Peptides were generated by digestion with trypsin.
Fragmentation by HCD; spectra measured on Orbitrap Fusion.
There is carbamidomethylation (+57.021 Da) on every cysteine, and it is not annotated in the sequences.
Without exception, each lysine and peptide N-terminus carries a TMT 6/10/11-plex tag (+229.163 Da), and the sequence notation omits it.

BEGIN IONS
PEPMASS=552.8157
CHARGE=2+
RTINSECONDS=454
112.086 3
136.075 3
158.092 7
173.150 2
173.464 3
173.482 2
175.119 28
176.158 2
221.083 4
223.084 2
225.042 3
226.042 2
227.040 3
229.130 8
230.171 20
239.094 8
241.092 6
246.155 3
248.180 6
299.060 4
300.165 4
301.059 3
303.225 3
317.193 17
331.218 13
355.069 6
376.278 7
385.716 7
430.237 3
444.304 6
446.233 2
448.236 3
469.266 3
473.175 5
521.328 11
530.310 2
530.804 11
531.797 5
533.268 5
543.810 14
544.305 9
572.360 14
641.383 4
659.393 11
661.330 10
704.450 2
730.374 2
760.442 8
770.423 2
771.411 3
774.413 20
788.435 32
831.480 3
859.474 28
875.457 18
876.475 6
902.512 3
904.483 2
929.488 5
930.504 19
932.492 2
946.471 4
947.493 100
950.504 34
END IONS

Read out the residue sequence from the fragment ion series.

Precursor neutral mass is 1103.617 Da (m/z 552.8157, charge state 2+).

Beginning at water plus a proton (19.018), read the y ions from the C-terminus:
y1 175.119: +156.101 = R
y2 246.155: +71.036 = A
y3 317.193: +71.038 = A
y4 446.233: +129.040 = E
y5 533.268: +87.035 = S
y6 661.330: +128.062 = Q
y7 774.413: +113.083 = L/I
Beyond the last y ion, up to the whole peptide (MH+): 330.21 = T with the terminal +229.16

In the b series, reading runs from the N-terminus and begins at a proton (1.007):
b1 331.218: +330.211 = T with the terminal +229.16
b2 444.304: +113.086 = L/I
b3 572.360: +128.056 = Q
b4 659.393: +87.033 = S
b5 788.435: +129.042 = E
b6 859.474: +71.039 = A
b7 930.504: +71.030 = A
Delta (MH+ - H2O - last b): 156.11 = R

It matches TLQSEAAR, which is 1103.614 Da by calculation. These steps cannot tell L from I.

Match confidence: 0.99
Fragment annotation: 788.435: b5; 859.474: b6; 175.119: y1; 230.171: whole tag; 774.413: y7; 930.504: b7; 317.193: y3; 572.360: b3; 543.810: parent-H2O²⁺; 331.218: b1; 659.393: b4; 661.330: y6; 544.305: parent-NH3²⁺; 229.130: y2-NH3; 760.442: a5; 158.092: y1-NH3; 444.304: b2; 533.268: y5; 300.165: y3-NH3; 641.383: b4-H2O; 831.480: a6; 303.225: a1; 771.411: b5-NH3; 112.086: imm(R-NH3); 902.512: a7; 246.155: y2; 446.233: y4; 770.423: b5-H2O